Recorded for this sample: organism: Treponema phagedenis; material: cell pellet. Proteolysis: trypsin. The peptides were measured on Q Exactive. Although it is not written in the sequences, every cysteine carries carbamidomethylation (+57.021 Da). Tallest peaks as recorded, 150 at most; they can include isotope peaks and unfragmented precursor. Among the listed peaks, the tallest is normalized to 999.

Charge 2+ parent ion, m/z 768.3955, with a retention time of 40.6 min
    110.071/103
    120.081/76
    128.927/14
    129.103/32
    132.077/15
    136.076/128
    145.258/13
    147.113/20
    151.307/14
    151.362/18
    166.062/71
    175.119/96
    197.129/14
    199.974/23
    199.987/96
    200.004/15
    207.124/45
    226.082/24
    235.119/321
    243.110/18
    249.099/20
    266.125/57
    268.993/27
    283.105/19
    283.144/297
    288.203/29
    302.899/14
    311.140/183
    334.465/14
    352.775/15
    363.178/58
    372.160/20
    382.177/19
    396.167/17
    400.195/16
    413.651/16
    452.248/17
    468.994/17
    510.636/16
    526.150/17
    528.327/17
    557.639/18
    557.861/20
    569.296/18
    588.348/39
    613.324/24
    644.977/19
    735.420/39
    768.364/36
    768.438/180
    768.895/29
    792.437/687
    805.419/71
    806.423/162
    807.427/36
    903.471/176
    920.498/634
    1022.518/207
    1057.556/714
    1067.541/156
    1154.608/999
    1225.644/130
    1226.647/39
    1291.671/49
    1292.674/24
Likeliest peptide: YFAPHQGFTQALR
ID confidence: 0.99
Other candidates: none found
Elemental formula: C72H102N20O18; Precursor error: +5.4 ppm; Bonds covered: 9 of 12; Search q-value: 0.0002; Residues whose order the peaks leave open: Y1-F2, T9-A11
Fragment ions:
175.119: y1
288.203: y2
588.348: y5
735.420: y6
792.437: y7
920.498: y8
1057.556: y9
1154.608: y10
1225.644: y11
613.324: y11²⁺
311.140: b2
382.177: b3
903.471: y8-NH3
569.296: y10-NH3²⁺
283.144: a2
207.124: PH-CO internal
235.119: PH internal
266.125: HQ internal
363.178: PHQ internal
110.071: imm. H
120.081: imm. F
136.076: imm. Y
1226.647: y11 iso1